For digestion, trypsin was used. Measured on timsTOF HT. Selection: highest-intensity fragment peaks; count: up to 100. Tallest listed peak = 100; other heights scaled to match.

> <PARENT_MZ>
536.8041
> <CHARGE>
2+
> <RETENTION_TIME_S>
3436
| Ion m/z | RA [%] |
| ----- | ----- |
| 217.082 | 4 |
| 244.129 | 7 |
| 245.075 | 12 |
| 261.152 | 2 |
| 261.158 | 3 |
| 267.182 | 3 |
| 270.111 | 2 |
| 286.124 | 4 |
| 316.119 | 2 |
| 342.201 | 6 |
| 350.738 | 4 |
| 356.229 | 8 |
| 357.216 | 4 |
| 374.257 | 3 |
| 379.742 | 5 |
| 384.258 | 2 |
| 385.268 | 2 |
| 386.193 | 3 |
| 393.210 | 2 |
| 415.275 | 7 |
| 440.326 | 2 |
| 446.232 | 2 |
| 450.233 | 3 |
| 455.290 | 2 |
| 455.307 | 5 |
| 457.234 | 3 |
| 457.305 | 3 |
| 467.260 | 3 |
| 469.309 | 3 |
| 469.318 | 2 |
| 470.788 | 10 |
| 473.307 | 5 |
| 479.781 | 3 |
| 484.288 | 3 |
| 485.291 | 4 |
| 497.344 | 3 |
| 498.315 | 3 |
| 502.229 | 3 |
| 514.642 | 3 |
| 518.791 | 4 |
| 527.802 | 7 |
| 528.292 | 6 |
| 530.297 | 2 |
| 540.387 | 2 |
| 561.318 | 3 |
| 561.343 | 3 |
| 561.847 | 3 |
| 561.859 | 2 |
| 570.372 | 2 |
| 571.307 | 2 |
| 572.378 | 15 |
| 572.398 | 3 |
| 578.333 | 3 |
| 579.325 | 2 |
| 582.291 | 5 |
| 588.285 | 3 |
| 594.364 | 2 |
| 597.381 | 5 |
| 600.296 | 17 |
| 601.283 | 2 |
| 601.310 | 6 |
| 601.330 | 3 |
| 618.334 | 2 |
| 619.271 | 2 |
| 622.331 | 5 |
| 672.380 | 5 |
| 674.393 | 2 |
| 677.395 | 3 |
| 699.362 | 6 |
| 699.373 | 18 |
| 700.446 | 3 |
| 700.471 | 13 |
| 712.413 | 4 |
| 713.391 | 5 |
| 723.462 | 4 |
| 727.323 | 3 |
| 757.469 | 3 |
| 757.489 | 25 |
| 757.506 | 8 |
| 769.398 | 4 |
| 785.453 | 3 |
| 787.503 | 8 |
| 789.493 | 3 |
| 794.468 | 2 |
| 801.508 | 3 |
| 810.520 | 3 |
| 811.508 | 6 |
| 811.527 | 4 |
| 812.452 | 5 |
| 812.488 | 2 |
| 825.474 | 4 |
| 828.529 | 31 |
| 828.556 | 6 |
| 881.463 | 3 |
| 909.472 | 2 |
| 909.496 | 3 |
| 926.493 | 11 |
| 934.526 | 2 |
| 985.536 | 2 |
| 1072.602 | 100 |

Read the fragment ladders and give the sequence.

Precursor at m/z 536.8041 and 2+, hence neutral mass 1071.594 Da.

y series, C-terminal residue first, counted from water plus a proton (19.018):
y2 261.158: +242.140 = a gap (could be E + L/I, or K + N, in either order)
y4 473.307: +212.149 = a gap (could be L/I + V, in either order)
y5 572.378: +99.071 = V
y6 700.471: +128.093 = K
y7 757.489: +57.018 = G
y8 828.529: +71.040 = A
End of the y ladder to MH+: 244.07 = a gap (could be D + E, or M(+15.99) + P, in either order)

The b ladder begins at 1.007 (a proton) and is read from the N-terminus:
b2 245.075: +244.068 = a gap (could be D + E, in either order)
b3 316.119: +71.044 = A
b(n) 600.296: +284.177 = a gap (could be K + R, or Q + R, in either order)
b(n) 699.362: +99.066 = V
b(n) 812.452: +113.090 = L/I
b(n) 926.493: +114.041 = N
Last b ion to whole peptide (MH+, less water): 128.10 = K

Reading, N- to C-terminus: {244.068}AGKVVLNK (unresolved stretches are given as masses). Each L may be isoleucine.

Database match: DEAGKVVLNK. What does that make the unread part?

244.068 = DE (calculated 244.070)
Calculated mass 1071.592 Da; observed 1071.594 Da.

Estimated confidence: 99%
Identified fragments:
* 1072.602 = precursor
* 828.529 = y8
* 757.489 = y7
* 600.296 = b6
* 572.378 = y5
* 700.471 = y6
* 245.075 = b2
* 926.493 = b9
* 356.229 = y3-H2O
* 244.129 = y2-NH3
* 527.802 = precursor-H2O++
* 699.362 = b7
* 811.508 = y8-NH3
* 528.292 = precursor-NH3++
* 582.291 = b6-H2O
* 473.307 = y4
* 812.452 = b8
* 350.738 = y6++
* 217.082 = a2
* 357.216 = y3-NH3
* 261.158 = y2
* 440.326 = int KVVL
* 384.258 = int GKVV
* 316.119 = b3
* 909.472 = b9-NH3